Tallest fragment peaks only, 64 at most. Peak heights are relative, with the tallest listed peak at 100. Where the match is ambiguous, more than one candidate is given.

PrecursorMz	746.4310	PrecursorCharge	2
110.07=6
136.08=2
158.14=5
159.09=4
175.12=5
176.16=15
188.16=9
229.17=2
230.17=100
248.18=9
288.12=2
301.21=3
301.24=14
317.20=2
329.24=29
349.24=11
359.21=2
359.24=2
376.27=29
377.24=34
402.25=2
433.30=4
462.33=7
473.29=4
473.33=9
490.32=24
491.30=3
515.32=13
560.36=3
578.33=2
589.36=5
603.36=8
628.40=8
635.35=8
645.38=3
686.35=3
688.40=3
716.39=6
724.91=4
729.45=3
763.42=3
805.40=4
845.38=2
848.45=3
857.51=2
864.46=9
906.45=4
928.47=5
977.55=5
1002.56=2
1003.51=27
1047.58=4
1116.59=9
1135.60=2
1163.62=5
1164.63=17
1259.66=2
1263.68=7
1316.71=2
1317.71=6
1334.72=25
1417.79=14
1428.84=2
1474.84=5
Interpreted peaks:
| m/z | ion |
|---|---|
| 230.17 | cleaved tag |
| 376.27 | y1 |
| 329.24 | b1 |
| 301.24 | a1 |
| 515.32 | b2 |
| 864.46 | y6 |
| 1116.59 | b8 |
| 628.40 | b3 |
| 635.35 | y4 |
| 1163.62 | y8 |
| 977.55 | y7 |
| 473.29 | y2-H2O |
| 159.09 | imm(W) |
| 491.30 | y2 |
| 763.42 | y5 |
| 729.45 | b4 |
| 857.51 | b5 |
| 578.33 | y3 |
Sequence: [TMT6plex]-VWLTQGSDK[TMT6plex], 99%

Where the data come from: This sample is of Nematostella vectensis origin. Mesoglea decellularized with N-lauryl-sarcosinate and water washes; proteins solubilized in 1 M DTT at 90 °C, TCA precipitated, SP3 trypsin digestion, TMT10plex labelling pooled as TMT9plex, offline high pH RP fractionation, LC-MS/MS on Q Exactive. Recorded for this sample: material: decellularized mesoglea (extracellular matrix). The peptides result from digestion with trypsin. Instrument of acquisition: Q Exactive.